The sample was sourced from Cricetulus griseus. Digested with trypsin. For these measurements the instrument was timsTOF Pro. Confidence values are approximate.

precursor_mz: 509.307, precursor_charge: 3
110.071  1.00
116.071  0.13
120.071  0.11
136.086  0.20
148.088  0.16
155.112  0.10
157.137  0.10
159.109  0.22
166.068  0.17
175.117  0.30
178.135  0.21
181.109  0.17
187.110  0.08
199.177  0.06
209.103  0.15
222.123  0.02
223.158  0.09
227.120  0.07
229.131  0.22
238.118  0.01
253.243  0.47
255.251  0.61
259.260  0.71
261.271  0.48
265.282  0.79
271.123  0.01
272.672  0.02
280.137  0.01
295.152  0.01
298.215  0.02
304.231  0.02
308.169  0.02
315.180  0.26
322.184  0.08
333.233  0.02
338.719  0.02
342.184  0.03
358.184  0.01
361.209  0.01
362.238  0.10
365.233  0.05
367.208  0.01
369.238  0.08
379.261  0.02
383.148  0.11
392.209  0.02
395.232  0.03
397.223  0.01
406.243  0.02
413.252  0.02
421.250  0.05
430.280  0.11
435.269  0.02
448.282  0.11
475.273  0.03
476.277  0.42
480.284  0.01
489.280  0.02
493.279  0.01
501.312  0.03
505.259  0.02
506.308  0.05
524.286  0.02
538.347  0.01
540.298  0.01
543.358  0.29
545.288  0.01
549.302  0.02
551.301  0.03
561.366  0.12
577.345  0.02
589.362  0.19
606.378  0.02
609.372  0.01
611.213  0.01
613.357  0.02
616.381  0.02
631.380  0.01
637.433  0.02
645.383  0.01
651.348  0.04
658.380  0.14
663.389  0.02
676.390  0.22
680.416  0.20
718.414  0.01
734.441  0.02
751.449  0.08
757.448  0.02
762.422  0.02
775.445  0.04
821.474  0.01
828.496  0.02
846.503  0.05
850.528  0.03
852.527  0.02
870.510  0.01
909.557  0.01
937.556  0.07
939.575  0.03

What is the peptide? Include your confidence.
(+304.21)-GNISVAHLLAAR (99%)

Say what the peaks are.
- 110.071: imm. H
- 175.117: y1
- 229.131: y2-NH3
- 308.169: int VAH
- 322.184: int AHL
- 362.238: b1
- 413.252: y4-NH3
- 430.280: y4
- 435.269: int AHLL
- 448.282: a2
- 476.277: b2
- 543.358: y5
- 561.366: a3
- 589.362: b3
- 658.380: b4-H2O
- 663.389: y6-NH3
- 676.390: b4
- 680.416: y6
- 734.441: y7-NH3
- 751.449: y7
- 757.448: b5-H2O
- 828.496: b6-H2O
- 846.503: b6
- 850.528: y8
- 937.556: y9

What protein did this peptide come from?
Protein FAM98A isoform X2 (Fam98a, A0A9J7GFW7), residues 284 to 295 (other genes whose proteins hold it: 3).

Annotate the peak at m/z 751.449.
The ion at m/z 751.449 is y7, corresponding to the last 7 residues (AHLLAAR), charge 1+.

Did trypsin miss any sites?
No missed sites.